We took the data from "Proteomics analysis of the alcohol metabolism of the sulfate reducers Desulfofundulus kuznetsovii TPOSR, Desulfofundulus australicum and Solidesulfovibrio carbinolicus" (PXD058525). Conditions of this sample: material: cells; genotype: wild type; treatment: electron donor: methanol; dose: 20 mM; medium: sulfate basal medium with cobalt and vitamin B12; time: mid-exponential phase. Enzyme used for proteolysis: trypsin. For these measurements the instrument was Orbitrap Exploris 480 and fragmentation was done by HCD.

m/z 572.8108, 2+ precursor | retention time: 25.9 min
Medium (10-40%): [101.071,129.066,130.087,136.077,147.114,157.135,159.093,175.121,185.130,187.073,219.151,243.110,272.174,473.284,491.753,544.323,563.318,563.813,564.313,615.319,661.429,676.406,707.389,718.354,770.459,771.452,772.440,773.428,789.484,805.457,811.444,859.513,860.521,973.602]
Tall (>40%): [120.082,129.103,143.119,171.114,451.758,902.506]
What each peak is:
  902.506 y8
  129.103 y1-H2O
  451.758 y8++
  147.114 y1
  101.071 a2
  129.066 b2
  676.406 y6
  563.318 y5
  805.457 y7
  243.110 b3
  130.087 y1-NH3
First choice: GANPELTMALK
Estimated probability: 99%
Not ruled out: none
Chemical formula: C49H85N13O16S
Monoisotopic mass: 1143.5958 Da
Precursor error: +9.8 ppm
Share of listed intensity explained: 36%
Backbone bonds with an ion: 6 of 10
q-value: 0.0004
Protein match: succinate dehydrogenase (C3Y92_04765, A0A4P6HHJ3)
Location: 514-524
Observed mass: 1143.607 Da